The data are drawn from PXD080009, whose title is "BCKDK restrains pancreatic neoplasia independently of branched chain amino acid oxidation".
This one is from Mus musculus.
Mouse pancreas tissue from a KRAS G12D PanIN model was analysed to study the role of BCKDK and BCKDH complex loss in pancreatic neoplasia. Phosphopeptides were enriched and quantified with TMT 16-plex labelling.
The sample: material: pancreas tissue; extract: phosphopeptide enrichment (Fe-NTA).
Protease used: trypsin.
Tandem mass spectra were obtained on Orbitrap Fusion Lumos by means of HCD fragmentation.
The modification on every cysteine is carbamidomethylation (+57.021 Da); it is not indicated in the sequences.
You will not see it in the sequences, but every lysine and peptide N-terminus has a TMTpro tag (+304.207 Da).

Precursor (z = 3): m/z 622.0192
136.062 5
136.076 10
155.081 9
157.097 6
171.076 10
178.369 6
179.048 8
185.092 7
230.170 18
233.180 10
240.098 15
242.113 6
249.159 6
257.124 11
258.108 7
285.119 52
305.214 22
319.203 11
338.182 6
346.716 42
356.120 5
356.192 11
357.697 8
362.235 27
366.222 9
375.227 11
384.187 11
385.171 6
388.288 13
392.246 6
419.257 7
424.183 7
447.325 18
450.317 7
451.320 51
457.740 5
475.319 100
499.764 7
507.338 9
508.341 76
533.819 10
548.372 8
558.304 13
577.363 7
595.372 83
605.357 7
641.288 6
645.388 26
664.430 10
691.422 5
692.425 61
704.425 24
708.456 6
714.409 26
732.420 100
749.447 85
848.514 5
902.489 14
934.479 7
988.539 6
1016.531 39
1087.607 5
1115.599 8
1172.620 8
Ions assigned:
155.081 internal-GP
157.097 internal-VG
171.076 internal-P(ox)G
185.092 internal-PS
240.098 internal-P(ox)GS-H2O
242.113 internal-GPS
258.108 internal-P(ox)GS
285.119 internal-P(ox)GN
305.214 intact tag
346.716 y4++
362.235 b1
366.222 y5-H2O++
375.227 y5++
384.187 internal-P(ox)GNV
447.325 a2
451.320 y1
475.319 b2
508.341 y2
558.304 y9-NH3++
577.363 y3-H2O
595.372 y3
645.388 b4
692.425 y4
704.425 a5
714.409 b5-H2O
732.420 b5
749.447 y5
848.514 y6
902.489 b7
988.539 a8
1016.531 b8
1087.607 a9
1115.599 b9
1172.620 b10
Ranking:
  GLP(ox)GSP(ox)GNVGPSGK (75%)